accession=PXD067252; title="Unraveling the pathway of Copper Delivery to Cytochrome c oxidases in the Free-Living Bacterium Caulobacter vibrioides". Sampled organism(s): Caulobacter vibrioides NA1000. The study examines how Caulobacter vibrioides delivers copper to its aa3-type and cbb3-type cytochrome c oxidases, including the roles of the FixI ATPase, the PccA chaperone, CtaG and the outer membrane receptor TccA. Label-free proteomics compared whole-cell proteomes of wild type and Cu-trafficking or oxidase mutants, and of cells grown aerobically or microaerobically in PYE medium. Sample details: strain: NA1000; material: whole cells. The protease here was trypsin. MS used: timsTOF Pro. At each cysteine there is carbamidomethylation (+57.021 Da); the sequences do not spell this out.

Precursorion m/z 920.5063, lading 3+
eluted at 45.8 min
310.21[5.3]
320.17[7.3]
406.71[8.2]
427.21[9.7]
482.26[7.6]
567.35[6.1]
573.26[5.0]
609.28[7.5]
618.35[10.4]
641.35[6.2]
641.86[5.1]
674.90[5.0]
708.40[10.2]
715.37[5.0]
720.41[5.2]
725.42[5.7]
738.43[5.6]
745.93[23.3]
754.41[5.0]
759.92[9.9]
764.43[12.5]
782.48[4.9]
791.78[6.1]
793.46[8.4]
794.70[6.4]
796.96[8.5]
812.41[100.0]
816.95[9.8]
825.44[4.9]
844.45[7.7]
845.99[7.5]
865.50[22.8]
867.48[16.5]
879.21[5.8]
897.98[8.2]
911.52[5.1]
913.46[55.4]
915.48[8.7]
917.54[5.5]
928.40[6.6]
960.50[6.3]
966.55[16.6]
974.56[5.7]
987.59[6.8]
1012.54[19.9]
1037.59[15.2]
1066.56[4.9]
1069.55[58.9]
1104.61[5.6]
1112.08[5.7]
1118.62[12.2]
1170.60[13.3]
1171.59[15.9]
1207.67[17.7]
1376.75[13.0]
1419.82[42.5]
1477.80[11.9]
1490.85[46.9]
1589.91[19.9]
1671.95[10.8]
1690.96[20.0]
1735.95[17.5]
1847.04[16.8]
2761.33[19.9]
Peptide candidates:
#1 VLPLDTVDIAPTIAAVTGVTPPADIDGK | fairly confident, 90%
Chemical formula: C124H207N29O41; Precursor mass error: -1.2 ppm; Cleavages seen: 12 of 27; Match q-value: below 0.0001; Protein's organism: Caulobacter vibrioides; Order taken from the database: V1-P3, L4-V7, D8-I9, P11-A14, P22-K28
Peak annotations: 310.21 (b(3)), 406.71 (y(8)^2), 609.28 (internal PPADID), 715.37 (y(7)), 738.43 (b(7)), 754.41 (y(16)-NH3^2), 812.41 (y(8)), 913.46 (y(9)), 966.55 (b(9)), 1012.54 (y(10)), 1037.59 (b(10)), 1069.55 (y(11)), 1170.60 (y(12)), 1171.59 (y(12) isotope), 1419.82 (b(14)), 1490.85 (b(15)), 1589.91 (b(16)), 1690.96 (b(17)), 1847.04 (b(19))